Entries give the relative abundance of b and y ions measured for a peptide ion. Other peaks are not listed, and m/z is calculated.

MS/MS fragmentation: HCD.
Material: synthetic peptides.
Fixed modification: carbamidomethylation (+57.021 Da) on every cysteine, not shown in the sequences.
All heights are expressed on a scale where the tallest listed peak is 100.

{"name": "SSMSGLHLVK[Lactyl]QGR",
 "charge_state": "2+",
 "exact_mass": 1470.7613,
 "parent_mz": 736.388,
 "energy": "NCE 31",
 "peaks": [[175.071, 7, "b2"], [175.119, 100, "y1"], [232.140, 14, "y2"], [360.199, 19, "y3"], [393.144, 15, "b4"], [450.165, 11, "b5"], [455.267, 16, "y7^2"], [540.320, 4, "y9^2"], [560.315, 46, "y4"], [563.249, 4, "b6"], [583.836, 31, "y10^2"], [649.356, 26, "y11^2"], [659.383, 35, "y5"], [700.308, 17, "b7"], [772.468, 32, "y6"], [813.392, 11, "b8"], [909.526, 58, "y7"], [1079.632, 8, "y9"], [1112.577, 13, "b10"], [1166.664, 10, "y10"]]}

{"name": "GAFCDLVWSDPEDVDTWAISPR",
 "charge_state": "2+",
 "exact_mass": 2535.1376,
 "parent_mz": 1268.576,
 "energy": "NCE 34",
 "peaks": [[129.066, 1, "b2"], [175.119, 10, "y1"], [272.172, 15, "y2"], [276.134, 7, "b3"], [359.204, 22, "y3"], [436.165, 2, "b4"], [472.288, 6, "y4"], [543.325, 12, "y5"], [551.192, 8, "b5"], [664.276, 9, "b6"], [729.404, 6, "y6"], [763.344, 4, "b7"], [830.452, 43, "y7"], [945.479, 8, "y8"], [949.424, 2, "b8"], [1036.456, 1, "b9"], [1044.547, 22, "y9"], [1159.574, 8, "y10"], [1288.617, 3, "y11"], [1385.670, 100, "y12"], [1500.697, 11, "y13"], [1587.729, 19, "y14"], [1773.808, 21, "y15"], [1872.876, 5, "y16"]]}

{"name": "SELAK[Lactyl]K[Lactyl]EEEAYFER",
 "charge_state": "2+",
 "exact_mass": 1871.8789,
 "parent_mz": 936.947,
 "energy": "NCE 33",
 "peaks": [[175.119, 84, "y1"], [217.082, 27, "b2"], [304.162, 100, "y2"], [330.166, 27, "b3"], [401.203, 12, "b4"], [530.264, 46, "b8^2"], [614.293, 9, "y4"], [685.330, 16, "y5"], [814.373, 13, "y6"], [943.416, 15, "y7"], [1072.458, 26, "y8"], [1272.574, 23, "y9"], [1472.690, 11, "y10"]]}

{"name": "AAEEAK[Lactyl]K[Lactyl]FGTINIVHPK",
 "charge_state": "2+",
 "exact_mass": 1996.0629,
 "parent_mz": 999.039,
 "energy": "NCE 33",
 "peaks": [[143.081, 21, "b2"], [147.113, 15, "y1"], [244.166, 62, "y2"], [272.124, 17, "b3"], [381.224, 52, "y3"], [401.167, 23, "b4"], [472.204, 24, "b5"], [480.293, 16, "y4"], [593.377, 10, "y5"], [672.320, 28, "b6"], [707.420, 26, "y6"], [820.504, 10, "y7"], [872.436, 21, "b7"], [921.552, 11, "y8"], [978.573, 76, "y9"], [1019.504, 5, "b8"], [1076.526, 4, "b9"], [1125.641, 100, "y10"], [1325.758, 65, "y11"], [1525.874, 19, "y12"], [1596.911, 12, "y13"], [1753.912, 4, "b15"]]}

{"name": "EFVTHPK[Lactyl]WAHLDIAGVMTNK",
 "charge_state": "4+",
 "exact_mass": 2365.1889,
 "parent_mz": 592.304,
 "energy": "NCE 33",
 "peaks": [[147.113, 17, "y1"], [247.126, 4, "y4^2"], [261.156, 23, "y2"], [277.118, 5, "b2"], [296.660, 2, "y5^2"], [362.203, 36, "y3"], [493.244, 56, "y4"], [584.975, 2, "y15^3"], [592.302, 100, "b15^3"], [592.312, 100, "y5"], [599.816, 2, "y11^2"], [614.293, 2, "b5"], [625.325, 2, "b16^3"], [630.661, 4, "y16^3"], [649.334, 37, "y6"], [664.344, 8, "y17^3"], [697.367, 3, "y18^3"], [709.864, 2, "b11^2"], [720.371, 14, "y7"], [728.374, 1, "y13^2"], [767.378, 5, "b12^2"], [823.920, 2, "b13^2"], [828.432, 7, "y14^2"], [833.455, 7, "y8"], [876.959, 30, "y15^2"], [937.483, 8, "b16^2"], [948.482, 14, "y9"], [1061.566, 6, "y10"], [1198.625, 3, "y11"], [1269.662, 3, "y12"], [1455.741, 2, "y13"]]}

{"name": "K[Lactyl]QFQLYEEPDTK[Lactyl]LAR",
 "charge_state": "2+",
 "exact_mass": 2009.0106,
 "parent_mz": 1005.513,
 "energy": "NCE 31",
 "peaks": [[175.119, 38, "y1"], [246.156, 8, "y2"], [329.182, 100, "b2"], [359.240, 8, "y3"], [476.250, 28, "b3"], [505.253, 2, "b7^2"], [559.356, 7, "y4"], [604.309, 29, "b4"], [647.320, 4, "y10^2"], [660.404, 18, "y5"], [717.393, 20, "b5"], [775.431, 3, "y6"], [826.396, 1, "b12^2"], [872.484, 69, "y7"], [880.456, 3, "b6"], [918.457, 4, "b14^2"], [1001.526, 25, "y8"], [1009.499, 5, "b7"], [1130.569, 34, "y9"], [1138.542, 5, "b8"], [1293.632, 65, "y10"], [1406.716, 25, "y11"], [1534.775, 14, "y12"], [1681.843, 17, "y13"]]}

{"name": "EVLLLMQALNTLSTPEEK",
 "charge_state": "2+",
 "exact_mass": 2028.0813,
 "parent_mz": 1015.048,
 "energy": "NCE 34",
 "peaks": [[147.113, 17, "y1"], [229.118, 49, "b2"], [276.155, 22, "y2"], [342.202, 71, "b3"], [455.286, 29, "b4"], [502.251, 100, "y4"], [568.370, 11, "b5"], [603.298, 23, "y5"], [690.330, 27, "y6"], [803.415, 14, "y7"], [898.507, 8, "b8"], [904.462, 16, "y8"], [1018.505, 25, "y9"], [1131.589, 24, "y10"], [1202.626, 35, "y11"], [1330.685, 21, "y12"], [1461.725, 27, "y13"], [1574.809, 9, "y14"]]}

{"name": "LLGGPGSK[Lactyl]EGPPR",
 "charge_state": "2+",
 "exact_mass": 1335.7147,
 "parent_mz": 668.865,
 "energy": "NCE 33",
 "peaks": [[175.119, 15, "y1"], [227.175, 12, "b2"], [272.172, 4, "y2"], [284.197, 3, "b3"], [341.218, 2, "b4"], [369.224, 14, "y3"], [426.246, 27, "y4"], [498.759, 82, "y9^2"], [527.270, 17, "y10^2"], [555.289, 17, "y5"], [555.781, 10, "y11^2"], [612.323, 4, "y12^2"], [755.405, 15, "y6"], [842.437, 16, "y7"], [899.458, 21, "y8"], [996.511, 36, "y9"], [1053.532, 11, "y10"], [1110.554, 100, "y11"], [1223.638, 5, "y12"]]}

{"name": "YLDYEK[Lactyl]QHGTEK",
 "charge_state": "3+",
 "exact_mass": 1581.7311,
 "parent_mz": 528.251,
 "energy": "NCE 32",
 "peaks": [[147.113, 46, "y1"], [276.155, 7, "y2"], [277.155, 21, "b2"], [350.175, 4, "y6^2"], [377.203, 5, "y3"], [392.182, 12, "b3"], [434.225, 66, "y4"], [450.233, 15, "y7^2"], [514.754, 20, "y8^2"], [555.245, 1, "b4"], [571.283, 39, "y5"], [596.286, 52, "y9^2"], [653.799, 100, "y10^2"], [654.299, 82, "b10^2"], [684.288, 1, "b5"], [699.342, 15, "y6"], [710.341, 45, "y11^2"], [884.404, 1, "b6"], [899.458, 26, "y7"], [1028.501, 23, "y8"], [1149.521, 1, "b8"], [1191.564, 8, "y9"], [1306.591, 5, "y10"], [1307.590, 1, "b10"]]}